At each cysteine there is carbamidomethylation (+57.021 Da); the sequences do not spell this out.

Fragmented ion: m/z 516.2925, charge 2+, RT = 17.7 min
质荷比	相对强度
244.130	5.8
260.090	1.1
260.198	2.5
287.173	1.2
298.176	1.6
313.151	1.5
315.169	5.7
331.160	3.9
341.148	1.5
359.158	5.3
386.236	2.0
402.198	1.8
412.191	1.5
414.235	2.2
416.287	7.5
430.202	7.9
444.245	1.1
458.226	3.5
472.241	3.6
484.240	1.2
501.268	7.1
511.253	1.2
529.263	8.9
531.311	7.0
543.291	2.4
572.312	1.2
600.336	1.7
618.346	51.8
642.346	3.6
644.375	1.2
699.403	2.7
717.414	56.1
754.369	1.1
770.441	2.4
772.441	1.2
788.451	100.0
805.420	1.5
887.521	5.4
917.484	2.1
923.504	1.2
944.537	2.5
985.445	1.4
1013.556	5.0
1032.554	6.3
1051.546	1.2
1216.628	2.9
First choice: SGVAVSDGVIK - very strong
Calculated mass: 1030.5659 Da
Source protein: Cofilin-1 (Cfl1, P18760)
Residues: 3-13
Species: Mus musculus
Observed mass: 1030.570 Da
Peptide ends: one end was not made by the enzyme
Order not fixed by the main ion series: G8-V9, I10-K11
Annotation: y2 (260.198), y4 (416.287), y5 (531.311), y6 (618.346), y7 (717.414), y8 (788.451), y9 (887.521), y10 (944.537), b3 (244.130), b4 (315.169), b5 (414.235), b6 (501.268), y6-H2O (600.336), y7-H2O (699.403), y8-H2O (770.441), b9-H2O (754.369), a4 (287.173), int(SDG) (260.090), int(VSDG) (359.158)

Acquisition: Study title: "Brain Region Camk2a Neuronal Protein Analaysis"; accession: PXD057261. The material is from Mus musculus. Protein digestion was performed with trypsin. MS instrument: timsTOF Pro.